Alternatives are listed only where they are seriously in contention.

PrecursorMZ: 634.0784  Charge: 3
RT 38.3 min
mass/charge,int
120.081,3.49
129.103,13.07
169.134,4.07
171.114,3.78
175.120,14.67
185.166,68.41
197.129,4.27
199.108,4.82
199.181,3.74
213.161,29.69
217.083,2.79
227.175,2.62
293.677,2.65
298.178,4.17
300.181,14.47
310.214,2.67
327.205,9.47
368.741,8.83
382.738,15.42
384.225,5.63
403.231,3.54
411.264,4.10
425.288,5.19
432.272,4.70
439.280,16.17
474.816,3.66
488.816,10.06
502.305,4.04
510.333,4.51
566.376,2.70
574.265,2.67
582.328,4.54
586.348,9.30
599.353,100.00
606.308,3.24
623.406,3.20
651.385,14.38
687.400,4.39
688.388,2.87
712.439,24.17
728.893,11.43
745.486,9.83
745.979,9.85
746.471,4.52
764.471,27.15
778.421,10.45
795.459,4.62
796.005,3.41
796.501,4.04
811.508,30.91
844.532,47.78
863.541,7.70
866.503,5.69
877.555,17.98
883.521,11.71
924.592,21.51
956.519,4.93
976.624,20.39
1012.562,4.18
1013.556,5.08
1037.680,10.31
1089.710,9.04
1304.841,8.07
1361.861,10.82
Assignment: VIPTKGPGLIIVIPVIDR
Assignment confidence: 0.99
Elemental formula: C90H158N22O22; Error: +11.2 ppm; Matched intensity: 68%; Bond coverage: 13 of 17; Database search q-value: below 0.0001; Organism: Nitratidesulfovibrio vulgaris
Explained peaks:
internal PV-CO	169.134
internal GL	171.114
y1	175.120
a2	185.166
internal PV	197.129
internal PT	199.108
internal LI-CO	199.181
b2	213.161
internal LI	227.175
y5 2+	300.181
b3	310.214
internal PTK	327.205
internal PTKG	384.225
y3	403.231
b4	411.264
b9 2+	432.272
b10 2+	488.816
y4	502.305
y9-H2O 2+	510.333
y5-NH3	582.328
y5	599.353
y6	712.439
y14 2+	745.486
y15 2+	796.005
y15 2+ iso1	796.501
y7	811.508
y16 2+	844.532
b9	863.541
y8	924.592
b10	976.624
y9	1037.680
b11	1089.710
y12	1304.841
y13	1361.861

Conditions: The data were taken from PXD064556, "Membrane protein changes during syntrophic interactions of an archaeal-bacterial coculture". Species listed for the study: Nitratidesulfovibrio vulgaris str. Hildenborough and Methanococcus maripaludis S2. Sample conditions: material: whole cells; medium: CCMA medium, anaerobic, 37 °C; time: stationary phase. Protease used: trypsin. Spectra were recorded on Orbitrap Exploris 480 using HCD fragmentation.